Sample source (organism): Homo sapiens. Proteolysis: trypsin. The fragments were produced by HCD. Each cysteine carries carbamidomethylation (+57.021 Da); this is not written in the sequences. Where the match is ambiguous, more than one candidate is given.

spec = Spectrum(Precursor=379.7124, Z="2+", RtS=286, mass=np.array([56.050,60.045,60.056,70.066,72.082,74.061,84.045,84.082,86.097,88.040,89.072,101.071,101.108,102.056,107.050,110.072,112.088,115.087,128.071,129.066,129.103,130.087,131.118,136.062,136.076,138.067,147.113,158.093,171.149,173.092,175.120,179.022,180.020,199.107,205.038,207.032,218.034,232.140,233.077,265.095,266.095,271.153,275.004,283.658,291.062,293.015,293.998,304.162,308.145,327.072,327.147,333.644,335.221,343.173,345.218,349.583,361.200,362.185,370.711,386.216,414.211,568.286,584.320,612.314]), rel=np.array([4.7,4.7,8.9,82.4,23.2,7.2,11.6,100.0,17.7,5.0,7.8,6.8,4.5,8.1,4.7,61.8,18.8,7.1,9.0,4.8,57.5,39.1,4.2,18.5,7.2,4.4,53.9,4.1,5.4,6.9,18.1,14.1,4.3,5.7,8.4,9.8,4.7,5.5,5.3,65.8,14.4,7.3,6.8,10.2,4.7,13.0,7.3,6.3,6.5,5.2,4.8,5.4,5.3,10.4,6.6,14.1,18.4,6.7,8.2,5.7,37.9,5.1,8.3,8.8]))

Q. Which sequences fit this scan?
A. RGEAPTK [0.90]

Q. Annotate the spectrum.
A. {"84.08": "imm K-NH3", "70.07": "imm P", "129.10": "y1-H2O", "147.11": "y1", "130.09": "y1-NH3", "414.21": "b4", "112.09": "imm R-NH3", "84.05": "imm E-H2O", "343.17": "b3", "612.31": "b6", "584.32": "a6", "370.71": "precursor-H2O++", "102.06": "imm E", "74.06": "imm T", "345.22": "y3", "386.22": "a4", "101.11": "imm K"}

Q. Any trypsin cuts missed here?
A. Cleavage did not occur after R1; the total is 1.

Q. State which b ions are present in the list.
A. b3, b4 and b6.

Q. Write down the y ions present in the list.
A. y1 and y3.

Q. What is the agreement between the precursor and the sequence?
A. A theoretical m/z of 379.7114 puts the error at +2.6 ppm.